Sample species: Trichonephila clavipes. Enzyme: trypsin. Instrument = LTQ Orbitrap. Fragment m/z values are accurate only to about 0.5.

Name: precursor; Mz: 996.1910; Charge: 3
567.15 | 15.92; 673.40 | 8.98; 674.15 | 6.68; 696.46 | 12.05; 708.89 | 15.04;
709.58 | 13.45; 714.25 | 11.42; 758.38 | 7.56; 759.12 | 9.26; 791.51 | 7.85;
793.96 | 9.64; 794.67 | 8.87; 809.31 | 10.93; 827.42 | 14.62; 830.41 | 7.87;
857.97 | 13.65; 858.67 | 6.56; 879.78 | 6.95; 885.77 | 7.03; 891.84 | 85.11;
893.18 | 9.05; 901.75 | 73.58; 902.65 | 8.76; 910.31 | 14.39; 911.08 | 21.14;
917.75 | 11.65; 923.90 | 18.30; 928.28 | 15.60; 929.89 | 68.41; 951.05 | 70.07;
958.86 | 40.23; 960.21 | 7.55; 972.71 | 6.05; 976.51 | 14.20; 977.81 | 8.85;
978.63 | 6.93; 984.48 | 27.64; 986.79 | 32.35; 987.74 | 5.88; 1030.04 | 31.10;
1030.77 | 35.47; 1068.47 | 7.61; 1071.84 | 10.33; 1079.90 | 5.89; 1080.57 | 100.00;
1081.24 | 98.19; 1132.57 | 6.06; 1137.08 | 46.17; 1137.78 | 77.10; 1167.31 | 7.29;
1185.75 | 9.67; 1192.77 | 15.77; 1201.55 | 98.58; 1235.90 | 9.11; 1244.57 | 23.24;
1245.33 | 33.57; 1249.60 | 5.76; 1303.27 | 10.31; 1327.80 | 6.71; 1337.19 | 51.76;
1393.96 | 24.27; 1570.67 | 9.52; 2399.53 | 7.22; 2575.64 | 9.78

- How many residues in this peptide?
  Its length is 31 residues.

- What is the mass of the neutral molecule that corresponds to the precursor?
  Mass (neutral) 2985.551 Da, computed as (m/z − 1.00728) × 3.

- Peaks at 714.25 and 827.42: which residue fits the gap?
  Between the peaks lies a gap of 113.17, matching leucine or isoleucine (L/I), for which the residue mass is 113.08.

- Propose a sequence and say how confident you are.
  ISGGPSSQITSAVSQAVANVRPGSSPAVYAK (confidence 99%)

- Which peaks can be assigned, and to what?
  y22(2+) 1080.57; y24(2+) 1201.55; y27(3+) 891.84; y18(2+) 901.75; y19(2+) 951.05; y29(3+) 929.89; y27(2+) 1337.19; y23(2+) 1137.08; y30(3+) 958.86; y20(2+) 986.79; y21(2+) 1030.04; y29(2+) 1393.96; y25(2+) or a14 1244.57; y11(2+) 567.15; b20(2+) or b10 928.28; y14(2+) 708.89; b9 827.42; y10 976.51; y17(2+) 857.97; b8-18 696.46; b8 714.25; b9-18 809.31; y22-18(2+) 1071.84; b13 1185.75; y16(2+) 793.96; b17 1570.67; y25-18(2+) 1235.90; y13(2+) 673.40; y20-18(2+) 977.81; y25(3+) 830.41; b12-18 1068.47; y15(2+) 758.38; y11 1132.57

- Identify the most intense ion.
  At m/z 1080.57: y22(2+), corresponding to the last 22 residues (TSAVSQAVANVRPGSSPAVYAK), charge 2+.

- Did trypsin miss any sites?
  No missed sites.

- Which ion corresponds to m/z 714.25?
  m/z 714.25: b8, the first 8 residues (ISGGPSSQ), charge 1+.

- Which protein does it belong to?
  Aciniform spidroin 1A variant 1 (AcSp1A1, A0A8X6WHC4), residues 492 to 522.